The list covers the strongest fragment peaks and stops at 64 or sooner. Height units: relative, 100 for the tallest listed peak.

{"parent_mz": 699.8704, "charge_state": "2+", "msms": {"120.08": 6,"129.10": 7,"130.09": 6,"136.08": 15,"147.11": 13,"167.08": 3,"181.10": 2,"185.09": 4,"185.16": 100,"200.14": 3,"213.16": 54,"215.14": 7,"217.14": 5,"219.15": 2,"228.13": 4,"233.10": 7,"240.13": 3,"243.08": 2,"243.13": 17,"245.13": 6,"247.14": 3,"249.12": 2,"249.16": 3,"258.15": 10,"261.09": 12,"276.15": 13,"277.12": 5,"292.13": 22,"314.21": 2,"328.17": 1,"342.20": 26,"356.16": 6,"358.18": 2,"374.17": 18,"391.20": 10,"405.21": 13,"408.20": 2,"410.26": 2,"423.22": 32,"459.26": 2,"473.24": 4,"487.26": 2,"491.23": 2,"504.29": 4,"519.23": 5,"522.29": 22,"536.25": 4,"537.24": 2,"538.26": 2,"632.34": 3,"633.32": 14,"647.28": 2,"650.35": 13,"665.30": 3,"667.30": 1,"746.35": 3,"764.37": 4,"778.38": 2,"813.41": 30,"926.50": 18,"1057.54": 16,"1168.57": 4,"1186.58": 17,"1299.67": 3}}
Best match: VLEMLYQVFEK (99%)
Theoretical neutral mass: 1397.7265 Da | Error: -0.2 ppm | Explained intensity: 91% | Bonds covered: 10 of 10 | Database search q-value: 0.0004 | Observed mass: 1397.726 Da | Order not fixed by the main ion series: none
Peak labels:
147.11: y1+
276.15: y2+
423.22: y3+
522.29: y4+
650.35: y5+
813.41: y6+
926.50: y7+
1057.54: y8+
1186.58: y9+
1299.67: y10+
213.16: b2+
342.20: b3+
473.24: b4+
129.10: y1-H2O+
130.09: y1-NH3+
258.15: y2-H2O+
405.21: y3-H2O+
632.34: y5-H2O+
633.32: y5-NH3+
1168.57: y9-H2O+
185.16: a2+
314.21: a3+
200.14: int(QV-CO)
215.14: int(LE-CO)
217.14: int(ML-CO)
219.15: int(VF-CO)
228.13: int(QV)
233.10: int(EM-CO)
243.08: int(EM-H2O)
243.13: int(LE)
245.13: int(ML)
247.14: int(VF)
249.12: int(FE-CO)
261.09: int(EM)
277.12: int(FE)
292.13: int(YQ)
356.16: int(LEM-H2O)
374.17: int(LEM)
391.20: int(YQV)
408.20: int(MLY)
487.26: int(LEML)
536.25: int(MLYQ)
120.08: imm F
136.08: imm Y

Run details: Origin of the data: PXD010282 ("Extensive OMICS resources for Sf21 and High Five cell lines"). Species in the dataset: Spodoptera frugiperda and Trichoplusia ni. Proteolysis: trypsin. Charge deconvolution was applied to those fragments whose charge was readable.